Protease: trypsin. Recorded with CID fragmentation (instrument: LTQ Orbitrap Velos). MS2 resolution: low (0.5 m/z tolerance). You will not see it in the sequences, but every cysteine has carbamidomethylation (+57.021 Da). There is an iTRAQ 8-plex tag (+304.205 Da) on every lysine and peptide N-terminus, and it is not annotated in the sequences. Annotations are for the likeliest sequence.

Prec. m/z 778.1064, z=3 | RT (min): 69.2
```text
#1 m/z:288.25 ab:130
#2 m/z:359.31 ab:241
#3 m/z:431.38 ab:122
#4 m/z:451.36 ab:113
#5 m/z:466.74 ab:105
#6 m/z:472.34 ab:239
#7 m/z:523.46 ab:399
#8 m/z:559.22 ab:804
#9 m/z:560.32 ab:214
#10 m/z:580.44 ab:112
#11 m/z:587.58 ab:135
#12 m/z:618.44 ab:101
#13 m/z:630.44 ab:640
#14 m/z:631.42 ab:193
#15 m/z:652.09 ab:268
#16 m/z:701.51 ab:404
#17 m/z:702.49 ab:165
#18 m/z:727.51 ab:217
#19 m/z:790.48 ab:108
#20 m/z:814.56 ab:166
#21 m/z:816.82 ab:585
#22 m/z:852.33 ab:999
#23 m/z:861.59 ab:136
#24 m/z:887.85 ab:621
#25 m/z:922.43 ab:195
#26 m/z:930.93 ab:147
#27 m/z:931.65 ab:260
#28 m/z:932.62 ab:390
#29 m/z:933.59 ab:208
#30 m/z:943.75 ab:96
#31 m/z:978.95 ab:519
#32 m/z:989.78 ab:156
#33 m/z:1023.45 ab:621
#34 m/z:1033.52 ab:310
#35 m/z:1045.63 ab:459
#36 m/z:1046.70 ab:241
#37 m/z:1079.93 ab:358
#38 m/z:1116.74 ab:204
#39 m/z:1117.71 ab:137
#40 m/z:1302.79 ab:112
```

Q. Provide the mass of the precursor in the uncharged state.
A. Evaluating 3 × (m/z − 1.00728) gives 2331.297 Da.

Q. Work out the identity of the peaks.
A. 288.25 (y2 +LR), 359.31 (y3 +A), 472.34 (y4 +L), 630.44 (y6 +AS), 701.51 (y7 +A), 814.56 (y8 +L), 943.75 (y9 +E), 580.44 (y11++ +ES), 790.48 (b5), 861.59 (b6 +A), 431.38 (b6++), 932.62 (b7 +A), 1045.63 (b8 +I), 523.46 (b8++), 1116.74 (b9 +A), 587.58 (b10++ +G), 1302.79 (b11 +E), 652.09 (b11++), 816.82 (b14++ +SEL), 852.33 (b15++ +A), 887.85 (b16++ +A), 930.93 (b17++ +S), 1023.45 (b19++ +LA), 1079.93 (b20++ +L), 727.51 (y15-H2O++), 559.22 (y5 or b9++), 631.42 (y6 isotope), 702.49 (y7 isotope), 933.59 (b7 isotope), 1046.70 (b8 isotope), 1117.71 (b9 isotope)

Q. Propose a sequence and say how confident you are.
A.
- TAAELAAIAGESELAASLALR (prob. 99%)

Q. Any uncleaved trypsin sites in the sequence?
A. No site was missed.